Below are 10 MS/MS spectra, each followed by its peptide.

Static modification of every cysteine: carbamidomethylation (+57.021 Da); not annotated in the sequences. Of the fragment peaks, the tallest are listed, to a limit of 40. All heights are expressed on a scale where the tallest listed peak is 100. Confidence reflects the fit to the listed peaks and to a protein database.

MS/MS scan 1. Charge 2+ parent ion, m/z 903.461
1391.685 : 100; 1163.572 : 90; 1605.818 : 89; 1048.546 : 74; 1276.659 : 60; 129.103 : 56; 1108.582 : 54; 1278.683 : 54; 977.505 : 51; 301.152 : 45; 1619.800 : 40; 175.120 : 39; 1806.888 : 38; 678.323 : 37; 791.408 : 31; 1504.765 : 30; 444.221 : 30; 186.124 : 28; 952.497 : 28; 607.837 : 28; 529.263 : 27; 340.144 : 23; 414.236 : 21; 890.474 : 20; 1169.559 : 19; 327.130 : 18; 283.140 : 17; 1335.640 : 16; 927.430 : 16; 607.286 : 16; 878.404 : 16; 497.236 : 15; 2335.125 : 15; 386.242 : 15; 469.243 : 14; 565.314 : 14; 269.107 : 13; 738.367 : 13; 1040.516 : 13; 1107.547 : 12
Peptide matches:
1. GKDIDLDASVIAYGPDR picked at isotope +1 (confidence 99%)
Bond coverage: 13 of 16 | Observed mass: 1804.907 Da (M+1 peak)
Peak labels: {"175.120": "y1 +R", "444.221": "y4 +GPD", "607.286": "y5 +Y", "678.323": "y6 +A", "791.408": "y7 +I", "890.474": "y8 +V", "977.505": "y9 +S", "1048.546": "y10 +A", "1163.572": "y11 +D", "1276.659": "y12 +L", "1391.685": "y13 +D", "1504.765": "y14 +I", "1619.800": "y15 +D", "186.124": "b2 +GK", "301.152": "b3 +D", "414.236": "b4 +I", "529.263": "b5 +D", "283.140": "b3-H2O", "386.242": "a4"}

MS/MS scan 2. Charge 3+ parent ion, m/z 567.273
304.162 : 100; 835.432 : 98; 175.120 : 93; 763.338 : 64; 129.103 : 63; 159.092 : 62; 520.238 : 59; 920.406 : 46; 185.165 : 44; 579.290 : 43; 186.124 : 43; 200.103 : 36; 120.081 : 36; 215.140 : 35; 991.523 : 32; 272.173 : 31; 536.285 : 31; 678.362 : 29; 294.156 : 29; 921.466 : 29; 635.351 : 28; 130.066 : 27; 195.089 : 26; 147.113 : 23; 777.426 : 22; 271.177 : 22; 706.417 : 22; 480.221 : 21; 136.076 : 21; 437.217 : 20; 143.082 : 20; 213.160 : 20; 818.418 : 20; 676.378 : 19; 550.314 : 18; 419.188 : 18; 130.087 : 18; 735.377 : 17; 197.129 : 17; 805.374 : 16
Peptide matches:
1. N(deam)GIHGVVGTTGWTDER (confidence 95%)
Bond coverage: 9 of 15 | Observed mass: 1698.797 Da
Peak labels: {"175.120": "y1 +R", "304.162": "y2 +E", "419.188": "y3 +D", "520.238": "y4 +T", "763.338": "y6 +GW", "480.221": "b5", "579.290": "b6 +V", "678.362": "b7 +V", "735.377": "b8 +G", "818.418": "b9-H2O", "294.156": "int HGV", "159.092": "W immonium"}

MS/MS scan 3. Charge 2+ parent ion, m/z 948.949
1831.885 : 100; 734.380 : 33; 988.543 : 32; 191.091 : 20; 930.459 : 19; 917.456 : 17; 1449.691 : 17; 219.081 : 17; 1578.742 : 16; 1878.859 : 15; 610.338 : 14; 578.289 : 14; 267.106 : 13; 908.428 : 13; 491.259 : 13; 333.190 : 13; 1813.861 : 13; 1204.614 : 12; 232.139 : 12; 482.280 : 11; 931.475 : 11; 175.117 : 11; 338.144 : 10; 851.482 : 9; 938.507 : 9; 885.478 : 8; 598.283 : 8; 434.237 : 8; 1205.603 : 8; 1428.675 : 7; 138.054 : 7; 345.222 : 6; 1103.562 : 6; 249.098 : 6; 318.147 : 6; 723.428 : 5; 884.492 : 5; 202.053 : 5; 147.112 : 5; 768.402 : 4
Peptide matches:
1. AM(ox)VENMTDHQIQHLGR picked at isotope +1 (confidence 99%)
Bond coverage: 13 of 15 | Observed mass: 1895.883 Da (M+1 peak)
Peak labels: {"175.117": "y1 +R", "232.139": "y2 +G", "345.222": "y3 +L", "482.280": "y4 +H", "610.338": "y5 +Q", "723.428": "y6 +I", "851.482": "y7 +Q", "988.543": "y8 +H", "1103.562": "y9 +D", "1204.614": "y10 +T", "1449.691": "y12 +NM", "1578.742": "y13 +E", "219.081": "b2 +AM(ox)", "318.147": "b3 +V"}

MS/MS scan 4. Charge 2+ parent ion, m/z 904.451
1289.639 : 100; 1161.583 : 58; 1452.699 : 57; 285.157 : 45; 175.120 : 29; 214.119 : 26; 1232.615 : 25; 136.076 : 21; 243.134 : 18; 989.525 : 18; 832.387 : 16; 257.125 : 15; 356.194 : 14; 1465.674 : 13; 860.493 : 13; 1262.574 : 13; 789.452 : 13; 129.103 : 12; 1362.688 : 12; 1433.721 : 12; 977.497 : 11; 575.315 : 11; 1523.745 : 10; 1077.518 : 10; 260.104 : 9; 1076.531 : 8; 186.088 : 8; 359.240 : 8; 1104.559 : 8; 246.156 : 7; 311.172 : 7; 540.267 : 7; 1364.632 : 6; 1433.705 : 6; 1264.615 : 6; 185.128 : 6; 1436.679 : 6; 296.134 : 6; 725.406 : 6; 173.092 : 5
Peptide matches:
1. VNAAYGAGDEATLSELAR (confidence 90%)
Bond coverage: 14 of 17 | Observed mass: 1806.887 Da
Peak labels: {"175.120": "y1 +R", "246.156": "y2 +A", "359.240": "y3 +L", "575.315": "y5 +SE", "789.452": "y7 +TL", "860.493": "y8 +A", "989.525": "y9 +E", "1104.559": "y10 +D", "1161.583": "y11 +G", "1232.615": "y12 +A", "1289.639": "y13 +G", "1452.699": "y14 +Y", "1523.745": "y15 +A", "214.119": "b2 +VN", "285.157": "b3 +A", "356.194": "b4 +A", "173.092": "int AT", "185.128": "int LA", "186.088": "int NA", "243.134": "int EL", "257.125": "int NAA", "136.076": "Y immonium"}

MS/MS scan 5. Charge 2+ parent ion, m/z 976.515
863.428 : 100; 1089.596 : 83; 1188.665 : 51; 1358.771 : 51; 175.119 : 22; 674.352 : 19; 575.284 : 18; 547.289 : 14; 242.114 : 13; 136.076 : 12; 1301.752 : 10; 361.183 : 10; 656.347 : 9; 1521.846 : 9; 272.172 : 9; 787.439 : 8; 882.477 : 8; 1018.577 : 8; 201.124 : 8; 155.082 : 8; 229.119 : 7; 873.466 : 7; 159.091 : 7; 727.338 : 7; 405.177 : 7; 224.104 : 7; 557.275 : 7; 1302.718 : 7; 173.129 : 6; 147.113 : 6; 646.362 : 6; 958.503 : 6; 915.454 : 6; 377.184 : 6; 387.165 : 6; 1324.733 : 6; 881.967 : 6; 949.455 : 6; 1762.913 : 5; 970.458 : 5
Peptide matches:
1. STPGSYGLVLLPYLEGER picked at isotope +1 (confidence 99%)
Bond coverage: 9 of 17 | Observed mass: 1951.015 Da (M+1 peak)
Peak labels: {"175.119": "y1 +R", "361.183": "y3 +GE", "863.428": "y7", "1089.596": "y9 +LL", "1188.665": "y10 +V", "1301.752": "y11 +L", "1358.771": "y12 +G", "1521.846": "y13 +Y", "881.967": "y16++ +PGS", "958.503": "y8-H2O", "873.466": "y16-NH3++", "155.082": "int PG", "224.104": "int PGS-H2O", "242.114": "int PGS", "405.177": "int PGSY", "575.284": "int PGSYGL", "136.076": "Y immonium", "882.477": "y16++ isotope"}

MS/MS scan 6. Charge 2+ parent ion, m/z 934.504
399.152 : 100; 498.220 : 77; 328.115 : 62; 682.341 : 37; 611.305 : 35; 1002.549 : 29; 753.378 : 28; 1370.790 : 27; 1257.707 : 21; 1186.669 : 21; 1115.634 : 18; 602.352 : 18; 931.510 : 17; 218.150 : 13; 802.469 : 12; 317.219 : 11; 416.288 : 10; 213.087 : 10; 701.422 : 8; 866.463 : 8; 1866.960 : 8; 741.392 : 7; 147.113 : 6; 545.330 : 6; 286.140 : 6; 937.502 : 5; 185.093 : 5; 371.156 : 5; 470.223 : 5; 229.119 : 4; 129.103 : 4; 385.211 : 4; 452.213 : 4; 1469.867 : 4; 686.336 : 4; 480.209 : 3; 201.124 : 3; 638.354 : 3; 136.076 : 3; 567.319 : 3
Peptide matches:
1. (+26)-DADAVLAALAETVGEVVAK (confidence 90%)
Bond coverage: 17 of 18 | Observed mass: 1866.993 Da
Peak labels: {"147.113": "y1 +K", "218.150": "y2 +A", "317.219": "y3 +V", "416.288": "y4 +V", "545.330": "y5 +E", "602.352": "y6 +G", "701.422": "y7 +V", "802.469": "y8 +T", "931.510": "y9 +E", "1002.549": "y10 +A", "1115.634": "y11 +L", "1186.669": "y12 +A", "1257.707": "y13 +A", "1370.790": "y14 +L", "1469.867": "y15 +V", "213.087": "b2 +(+26)-DA", "328.115": "b3 +D", "399.152": "b4 +A", "498.220": "b5 +V", "611.305": "b6 +L", "682.341": "b7 +A", "753.378": "b8 +A", "866.463": "b9 +L", "937.502": "b10 +A", "129.103": "y1-H2O", "201.124": "y2-NH3", "480.209": "b5-H2O", "185.093": "a2", "371.156": "a4", "470.223": "a5", "229.119": "int EV", "286.140": "int DAV", "385.211": "int ALAE"}

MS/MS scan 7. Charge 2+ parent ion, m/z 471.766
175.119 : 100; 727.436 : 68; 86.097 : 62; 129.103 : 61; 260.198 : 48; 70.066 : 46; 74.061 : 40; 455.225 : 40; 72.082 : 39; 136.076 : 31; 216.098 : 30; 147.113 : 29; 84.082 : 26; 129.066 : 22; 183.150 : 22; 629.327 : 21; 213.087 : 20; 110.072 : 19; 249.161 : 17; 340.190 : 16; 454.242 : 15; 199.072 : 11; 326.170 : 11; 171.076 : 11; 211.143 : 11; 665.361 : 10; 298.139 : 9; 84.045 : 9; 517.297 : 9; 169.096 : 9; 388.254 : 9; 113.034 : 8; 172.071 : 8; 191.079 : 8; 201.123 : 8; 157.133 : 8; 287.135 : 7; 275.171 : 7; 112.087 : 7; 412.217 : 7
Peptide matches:
1. TNPIELQK (confidence 99%)
Bond coverage: 5 of 7 | Observed mass: 941.517 Da
Peak labels: {"147.113": "y1 +K", "275.171": "y2 +Q", "388.254": "y3 +L", "517.297": "y4 +E", "727.436": "y6 +PI", "216.098": "b2 +TN", "129.103": "y1-H2O", "199.072": "b2-NH3", "74.061": "a1", "340.190": "int PIE", "70.066": "P immonium", "84.045": "E-H2O immonium", "84.082": "K-NH3 immonium", "86.097": "L/I immonium"}

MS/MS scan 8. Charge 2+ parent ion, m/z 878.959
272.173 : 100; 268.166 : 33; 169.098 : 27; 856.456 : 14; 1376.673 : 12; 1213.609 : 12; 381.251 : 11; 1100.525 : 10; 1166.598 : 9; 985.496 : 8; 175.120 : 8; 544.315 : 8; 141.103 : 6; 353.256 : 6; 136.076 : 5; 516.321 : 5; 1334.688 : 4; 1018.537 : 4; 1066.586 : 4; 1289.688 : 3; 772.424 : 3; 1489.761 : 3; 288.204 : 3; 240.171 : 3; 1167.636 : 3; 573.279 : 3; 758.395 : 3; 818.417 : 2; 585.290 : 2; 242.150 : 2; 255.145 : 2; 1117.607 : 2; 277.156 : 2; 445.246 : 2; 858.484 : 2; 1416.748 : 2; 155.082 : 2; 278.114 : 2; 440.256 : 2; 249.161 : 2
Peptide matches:
1. PAVLYLDEPTTGLDPR (confidence 99%)
Bond coverage: 9 of 15 | Observed mass: 1755.903 Da
Peak labels: {"175.120": "y1 +R", "272.173": "y2 +P", "856.456": "y8", "985.496": "y9 +E", "1100.525": "y10 +D", "1213.609": "y11 +L", "1376.673": "y12 +Y", "1489.761": "y13 +L", "169.098": "b2 +PA", "268.166": "b3 +V", "381.251": "b4 +L", "544.315": "b5 +Y", "772.424": "b7 +LD", "255.145": "y2-NH3", "141.103": "a2", "240.171": "a3", "353.256": "a4", "516.321": "a5", "249.161": "int LY-CO", "277.156": "int LY", "585.290": "int PTTGLD", "136.076": "Y immonium"}

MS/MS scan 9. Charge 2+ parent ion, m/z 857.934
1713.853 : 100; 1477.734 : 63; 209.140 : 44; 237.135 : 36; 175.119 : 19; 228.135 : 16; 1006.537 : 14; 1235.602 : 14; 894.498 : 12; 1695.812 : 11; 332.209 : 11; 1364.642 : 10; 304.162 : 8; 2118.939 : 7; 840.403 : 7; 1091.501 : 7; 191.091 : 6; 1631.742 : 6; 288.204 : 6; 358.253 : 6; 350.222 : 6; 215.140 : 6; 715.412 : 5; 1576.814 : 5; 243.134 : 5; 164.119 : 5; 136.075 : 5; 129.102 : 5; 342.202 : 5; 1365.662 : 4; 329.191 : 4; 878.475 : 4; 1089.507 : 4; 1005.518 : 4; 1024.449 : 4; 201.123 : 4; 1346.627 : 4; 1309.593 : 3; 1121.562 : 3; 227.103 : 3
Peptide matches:
1. HVLENDQYGLQEIR picked at isotope +1 (confidence 99%)
Bond coverage: 10 of 13 | Observed mass: 1713.853 Da (M+1 peak)
Peak labels: {"175.119": "y1 +R", "288.204": "y2 +I", "715.412": "y6", "878.475": "y7 +Y", "1006.537": "y8 +Q", "1121.562": "y9 +D", "1235.602": "y10 +N", "1364.642": "y11 +E", "1477.734": "y12 +L", "1576.814": "y13 +V", "237.135": "b2 +HV", "350.222": "b3 +L", "1346.627": "y11-H2O", "332.209": "b3-H2O", "209.140": "a2", "1713.853": "precursor", "215.140": "int LE-CO", "243.134": "int LE", "342.202": "int VLE", "136.075": "Y immonium"}

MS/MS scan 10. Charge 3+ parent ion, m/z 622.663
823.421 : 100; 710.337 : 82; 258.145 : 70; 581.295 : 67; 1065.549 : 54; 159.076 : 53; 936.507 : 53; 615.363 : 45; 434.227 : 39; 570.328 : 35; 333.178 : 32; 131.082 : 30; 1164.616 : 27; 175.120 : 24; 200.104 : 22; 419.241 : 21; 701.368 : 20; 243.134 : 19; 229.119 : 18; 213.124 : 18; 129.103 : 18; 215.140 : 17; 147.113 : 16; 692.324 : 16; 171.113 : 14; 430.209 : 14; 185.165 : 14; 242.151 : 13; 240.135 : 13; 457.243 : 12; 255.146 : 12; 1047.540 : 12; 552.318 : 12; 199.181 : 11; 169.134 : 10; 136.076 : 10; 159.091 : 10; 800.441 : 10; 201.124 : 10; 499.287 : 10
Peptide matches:
1. SAVIGAAMVEILEFTGEK picked at isotope +1 (confidence 99%)
Bond coverage: 13 of 17 | Observed mass: 1864.967 Da (M+1 peak)
Peak labels: {"147.113": "y1 +K", "333.178": "y3 +GE", "434.227": "y4 +T", "581.295": "y5 +F", "710.337": "y6 +E", "823.421": "y7 +L", "936.507": "y8 +I", "1065.549": "y9 +E", "1164.616": "y10 +V", "159.076": "b2 +SA", "258.145": "b3 +V", "499.287": "b6 +IGA", "570.328": "b7 +A", "701.368": "b8 +M", "800.441": "b9 +V", "129.103": "y1-H2O", "692.324": "y6-H2O", "1047.540": "y9-H2O", "240.135": "b3-H2O", "552.318": "b7-H2O", "131.082": "a2", "171.113": "int AV", "200.104": "int GAA", "201.124": "int VE-CO", "215.140": "int EI-CO", "229.119": "int VE", "242.151": "int IGA", "243.134": "int EI"}

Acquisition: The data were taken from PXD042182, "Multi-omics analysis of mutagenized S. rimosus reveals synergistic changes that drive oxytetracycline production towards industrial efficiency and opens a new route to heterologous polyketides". Organism(s): Streptomyces rimosus subsp. rimosus. Glass-bead lysis in ammonium bicarbonate, trifluoroethanol, DTT/iodoacetamide, trypsin digestion, SepPak cleanup; nanoLC C18 67 min gradient on Q Exactive Plus, data-dependent top 10 HCD; MaxQuant label-free quantification. Protein digestion was performed with trypsin. Charge deconvolution was applied to those fragments whose charge was readable.